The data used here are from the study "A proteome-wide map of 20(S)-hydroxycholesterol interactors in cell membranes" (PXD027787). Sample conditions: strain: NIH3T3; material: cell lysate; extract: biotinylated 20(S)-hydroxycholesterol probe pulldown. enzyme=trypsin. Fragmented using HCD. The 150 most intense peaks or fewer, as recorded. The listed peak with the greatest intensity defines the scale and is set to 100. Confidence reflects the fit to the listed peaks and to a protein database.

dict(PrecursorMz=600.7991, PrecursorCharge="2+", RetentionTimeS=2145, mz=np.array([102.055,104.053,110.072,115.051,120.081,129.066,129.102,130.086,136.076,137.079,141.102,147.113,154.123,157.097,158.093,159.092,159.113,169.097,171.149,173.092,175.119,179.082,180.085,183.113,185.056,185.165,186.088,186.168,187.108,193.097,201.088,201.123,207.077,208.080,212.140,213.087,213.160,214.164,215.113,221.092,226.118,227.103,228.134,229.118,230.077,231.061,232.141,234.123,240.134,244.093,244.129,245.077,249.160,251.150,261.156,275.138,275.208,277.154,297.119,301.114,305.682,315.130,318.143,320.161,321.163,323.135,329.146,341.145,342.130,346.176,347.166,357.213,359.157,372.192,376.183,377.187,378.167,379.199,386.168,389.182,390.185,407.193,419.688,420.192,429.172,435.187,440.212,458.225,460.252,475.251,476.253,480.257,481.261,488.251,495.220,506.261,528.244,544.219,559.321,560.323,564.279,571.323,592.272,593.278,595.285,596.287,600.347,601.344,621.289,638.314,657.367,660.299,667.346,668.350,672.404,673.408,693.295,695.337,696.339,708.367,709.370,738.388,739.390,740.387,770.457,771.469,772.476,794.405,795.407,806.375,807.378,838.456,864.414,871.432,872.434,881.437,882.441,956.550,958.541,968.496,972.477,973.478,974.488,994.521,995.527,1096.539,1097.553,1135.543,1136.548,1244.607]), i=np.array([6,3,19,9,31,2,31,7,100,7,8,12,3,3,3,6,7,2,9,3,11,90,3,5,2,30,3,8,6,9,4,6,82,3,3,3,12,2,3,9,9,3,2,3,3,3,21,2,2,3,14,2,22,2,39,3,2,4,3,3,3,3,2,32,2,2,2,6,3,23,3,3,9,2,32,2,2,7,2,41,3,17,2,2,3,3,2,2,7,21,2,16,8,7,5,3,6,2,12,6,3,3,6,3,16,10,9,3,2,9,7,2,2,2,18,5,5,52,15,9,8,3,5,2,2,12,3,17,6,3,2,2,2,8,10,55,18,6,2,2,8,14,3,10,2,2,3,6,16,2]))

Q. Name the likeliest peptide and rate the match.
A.
- [+43.0058]-YISVGYVDNK: 0.90

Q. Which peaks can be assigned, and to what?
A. 147.113 is y1+, 261.156 is y2+, 376.183 is y3+, 475.251 is y4+, 638.314 is y5+, 695.337 is y6+, 794.405 is y7+, 881.437 is y8+, 994.521 is y9+, 207.077 is b1+, 320.161 is b2+, 407.193 is b3+, 506.261 is b4+, 129.102 is y1-H2O+, 130.086 is y1-NH3+, 244.129 is y2-NH3+, 359.157 is y3-NH3+, 458.225 is y4-NH3+, 621.289 is y5-NH3+, 864.414 is y8-NH3+, 389.182 is b3-H2O+, 488.251 is b4-H2O+, 179.082 is a1+, 379.199 is a3+, 157.097 is int(VG), 159.113 is int(SV-CO), 169.097 is int(SV-H2O), 183.113 is int(IS-H2O), 187.108 is int(SV), 193.097 is int(GY-CO), 201.123 is int(IS), 221.092 is int(GY), 230.077 is int(DN), 329.146 is int(VDN), 357.213 is int(ISVG), 378.167 is int(YVD), 435.187 is int(GYVD), 136.076 is Imm-Y, 137.079 is Imm-Y isotope, 180.085 is a1+ isotope, 208.080 is b1+ isotope, 321.163 is b2+ isotope, 377.187 is y3+ isotope, 390.185 is b3-H2O+ isotope, 476.253 is y4+ isotope, 696.339 is y6+ isotope, 795.407 is y7+ isotope, 882.441 is y8+ isotope, 995.527 is y9+ isotope

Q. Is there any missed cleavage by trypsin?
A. None present.